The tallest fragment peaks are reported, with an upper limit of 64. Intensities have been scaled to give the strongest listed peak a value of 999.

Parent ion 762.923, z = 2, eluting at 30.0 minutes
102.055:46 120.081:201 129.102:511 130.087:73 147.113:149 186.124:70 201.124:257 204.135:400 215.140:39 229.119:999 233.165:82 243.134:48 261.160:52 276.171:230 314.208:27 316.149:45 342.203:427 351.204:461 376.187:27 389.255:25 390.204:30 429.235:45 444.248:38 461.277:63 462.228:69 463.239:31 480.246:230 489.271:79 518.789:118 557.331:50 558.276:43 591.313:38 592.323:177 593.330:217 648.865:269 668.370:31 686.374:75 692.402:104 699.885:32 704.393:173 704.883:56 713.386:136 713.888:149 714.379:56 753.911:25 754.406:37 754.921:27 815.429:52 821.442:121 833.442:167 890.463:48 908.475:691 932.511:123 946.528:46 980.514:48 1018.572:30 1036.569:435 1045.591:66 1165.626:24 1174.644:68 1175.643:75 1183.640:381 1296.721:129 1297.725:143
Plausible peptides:
  VEIFKSEVIEFGK [tentative]
  VEIFKSEVLEFGK [tentative]
Mass alone cannot separate the I and L versions.
Peak labels for the first candidate: 102.055 Imm-E, 120.081 Imm-F, 129.102 y1-H2O, 130.087 y1-NH3, 147.113 y1, 186.124 y2-H2O, 201.124 a2, 204.135 y2, 215.140 internal-EI-CO, 229.119 b2, 233.165 internal-IF-CO, 243.134 internal-EI, 261.160 internal-IF, 276.171 internal-FK, 314.208 a3, 316.149 internal-SEV, 342.203 b3, 351.204 y3, 389.255 internal-IFK, 390.204 internal-EIF, 429.235 internal-SEVI, 444.248 internal-KSEV, 461.277 a4, 480.246 y4, 489.271 b4, 518.789 y9 2+, 592.323 y10 2+, 593.330 y5, 648.865 y11 2+, 692.402 y6, 704.393 b6, 713.386 y12 2+, 713.888 y12 2+ isotope, 753.911 precursor-H2O 2+, 754.406 precursor-NH3 2+, 815.429 b7-H2O, 821.442 y7, 833.442 b7, 890.463 y8-H2O, 908.475 y8, 932.511 b8, 1036.569 y9, 1045.591 b9, 1165.626 y10-H2O, 1174.644 b10, 1175.643 b10 isotope, 1183.640 y10, 1296.721 y11, 1297.725 y11 isotope

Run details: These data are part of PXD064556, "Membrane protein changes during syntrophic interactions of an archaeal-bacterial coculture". Organisms in this study: Nitratidesulfovibrio vulgaris str. Hildenborough and Methanococcus maripaludis S2. The sample: treatment: monoculture; material: whole cells; medium: CCMA medium, anaerobic, 37 °C; time: stationary phase. Peptides were generated by digestion with trypsin. Acquired on Orbitrap Exploris 480 with HCD.